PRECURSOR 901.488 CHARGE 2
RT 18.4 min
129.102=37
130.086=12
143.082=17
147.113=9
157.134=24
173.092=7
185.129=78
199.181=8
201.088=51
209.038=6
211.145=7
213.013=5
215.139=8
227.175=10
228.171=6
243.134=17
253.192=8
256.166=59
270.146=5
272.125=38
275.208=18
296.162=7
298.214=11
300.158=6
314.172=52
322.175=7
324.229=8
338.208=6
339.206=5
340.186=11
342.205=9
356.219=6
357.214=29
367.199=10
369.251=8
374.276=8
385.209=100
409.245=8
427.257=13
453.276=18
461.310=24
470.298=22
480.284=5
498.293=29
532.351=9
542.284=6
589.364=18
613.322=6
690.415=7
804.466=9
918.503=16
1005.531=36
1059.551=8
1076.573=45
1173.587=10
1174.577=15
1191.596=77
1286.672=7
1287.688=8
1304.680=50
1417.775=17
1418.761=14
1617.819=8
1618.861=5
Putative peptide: LAAELLDASNNTGASVKK
Confidence: high, 99%
Chemical formula: C76H132N22O28
Theoretical neutral mass: 1800.9581 Da
Intensity explained: 86%
Bond coverage: 15 of 17
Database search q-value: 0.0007
Protein match: Small ribosomal subunit protein uS7 (rpsG, A0A0K2G9L3)
Residues: 120-137
Order not fixed by the main ion series: L1-A2
Labelled peaks: 147.113 is y_1; 275.208 is y_2; 374.276 is y_3; 461.310 is y_4; 532.351 is y_5; 589.364 is y_6; 690.415 is y_7; 918.503 is y_9; 1005.531 is y_10; 1076.573 is y_11; 1191.596 is y_12; 1304.680 is y_13; 1417.775 is y_14; 185.129 is b_2; 256.166 is b_3; 385.209 is b_4; 498.293 is b_5; 129.102 is y_1-18; 130.086 is y_1-17; 1059.551 is y_11-17; 1173.587 is y_12-18; 1174.577 is y_12-17; 1286.672 is y_13-18; 367.199 is b_4-18; 480.284 is b_5-18; 157.134 is a_2; 228.171 is a_3; 357.214 is a_4; 470.298 is a_5; 143.082 is internal AA; 173.092 is internal AE-28; 199.181 is internal LL-28; 201.088 is internal AE; 215.139 is internal EL-28; 227.175 is internal LL; 243.134 is internal EL; 272.125 is internal AAE; 296.162 is internal AEL-18; 300.158 is internal LDA; 314.172 is internal AEL; 338.208 is internal ELL-18; 342.205 is internal LLD; 356.219 is internal ELL; 427.257 is internal AELL

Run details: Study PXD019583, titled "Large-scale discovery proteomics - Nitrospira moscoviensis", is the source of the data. The sample is from Nitrospira moscoviensis. Conditions of this sample: strain: M-1; genome: NZ_CP011801.1; material: cells; medium: NOB mineral salts medium with nitrite; setting: membrane bioreactor, steady state; extract: membrane protein fraction (DDM solubilised). enzyme=trypsin. Which instrument? Q Exactive.